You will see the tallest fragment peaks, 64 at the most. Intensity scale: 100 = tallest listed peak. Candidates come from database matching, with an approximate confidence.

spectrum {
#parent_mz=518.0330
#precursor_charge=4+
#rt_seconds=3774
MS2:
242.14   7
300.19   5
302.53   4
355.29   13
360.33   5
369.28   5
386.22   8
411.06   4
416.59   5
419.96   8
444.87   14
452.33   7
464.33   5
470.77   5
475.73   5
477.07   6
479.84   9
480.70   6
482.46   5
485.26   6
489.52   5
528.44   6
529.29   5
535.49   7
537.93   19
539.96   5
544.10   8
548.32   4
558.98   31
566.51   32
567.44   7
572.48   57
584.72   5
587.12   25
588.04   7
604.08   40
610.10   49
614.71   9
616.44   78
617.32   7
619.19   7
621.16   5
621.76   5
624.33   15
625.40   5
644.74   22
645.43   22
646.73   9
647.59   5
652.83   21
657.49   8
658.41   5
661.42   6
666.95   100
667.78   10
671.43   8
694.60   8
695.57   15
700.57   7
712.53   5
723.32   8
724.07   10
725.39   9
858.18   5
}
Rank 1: IKIPD[+57.0215]LTDVNAIDRWSR (65%); or [+57.0215]-IKIPDLTDVNAIDRWSR (5%); or IKIPDLTDVNAID[+57.0215]RWSR (5%)
The doubt is over which residue is modified.
Peak identities for the leading candidate:
666.95,y11++
616.44,y10++
572.48,y14+++
610.10,y15+++
604.08,y4
558.98,y9++
652.83,y16+++
624.33,b5
355.29,b3
419.96,b7++
723.32,y12++
452.33,b4
242.14,b2
625.40,b5 13C

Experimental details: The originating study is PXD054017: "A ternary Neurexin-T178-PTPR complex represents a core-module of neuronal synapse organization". The study covers Mus musculus and Rattus norvegicus. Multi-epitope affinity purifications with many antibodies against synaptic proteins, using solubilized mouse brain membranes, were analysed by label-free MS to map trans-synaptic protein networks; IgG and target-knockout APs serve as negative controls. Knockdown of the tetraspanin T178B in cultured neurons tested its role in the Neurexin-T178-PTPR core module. Experimental condition: material: brain membrane fraction; treatment: affinity purification with anti-GBRA1; method: Orbitrap Elite, CID top10. Enzyme used for proteolysis: trypsin. Fragment masses are of low resolution, good to about 0.5 m/z.